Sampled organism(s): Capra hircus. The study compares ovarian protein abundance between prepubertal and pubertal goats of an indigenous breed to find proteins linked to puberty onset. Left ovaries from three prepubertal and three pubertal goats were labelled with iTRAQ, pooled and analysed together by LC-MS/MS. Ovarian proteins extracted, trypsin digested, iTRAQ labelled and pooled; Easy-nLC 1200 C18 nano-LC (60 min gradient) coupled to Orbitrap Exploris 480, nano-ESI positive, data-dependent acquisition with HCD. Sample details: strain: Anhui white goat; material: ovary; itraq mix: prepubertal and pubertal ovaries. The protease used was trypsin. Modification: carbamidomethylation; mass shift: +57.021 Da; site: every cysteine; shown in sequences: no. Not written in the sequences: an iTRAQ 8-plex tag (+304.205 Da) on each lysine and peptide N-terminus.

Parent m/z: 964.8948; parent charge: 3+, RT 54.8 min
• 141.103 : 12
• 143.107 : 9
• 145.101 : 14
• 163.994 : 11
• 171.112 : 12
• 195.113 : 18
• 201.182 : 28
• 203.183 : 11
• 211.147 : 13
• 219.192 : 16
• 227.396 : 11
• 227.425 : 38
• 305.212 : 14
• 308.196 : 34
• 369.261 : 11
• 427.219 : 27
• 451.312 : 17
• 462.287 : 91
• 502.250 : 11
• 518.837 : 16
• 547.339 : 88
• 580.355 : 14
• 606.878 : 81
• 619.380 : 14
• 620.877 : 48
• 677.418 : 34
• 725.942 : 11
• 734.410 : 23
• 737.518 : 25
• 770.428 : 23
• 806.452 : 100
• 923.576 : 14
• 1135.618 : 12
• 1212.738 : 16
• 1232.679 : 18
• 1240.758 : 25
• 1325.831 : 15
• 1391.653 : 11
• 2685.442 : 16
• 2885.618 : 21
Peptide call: KADIGFLPPLPTLDPEEK [confident, 99%]
Modifications: only the fixed ones
Precursor error: -5.2 ppm
Cleavages seen: 12 of 17
Residues whose order the peaks leave open: A2-D3, P9-L10, T12-D14, P15-E16
Assignments: 451.312 (y1) | 580.355 (y2) | 806.452 (y4) | 1135.618 (y7) | 1232.679 (y8) | 770.428 (y11^2+) | 737.518 (b1) | 369.261 (b1^2+) | 923.576 (b3) | 462.287 (b3^2+) | 518.837 (b4^2+) | 547.339 (b5^2+) | 1240.758 (b6) | 620.877 (b6^2+) | 677.418 (b7^2+) | 725.942 (b8^2+) | 171.112 (int(IG)) | 195.113 (int(PP)) | 308.196 (int(LPP)) | 427.219 (int(PTLD)) | 619.380 (int(PPLPTL)) | 305.212 (tag ion)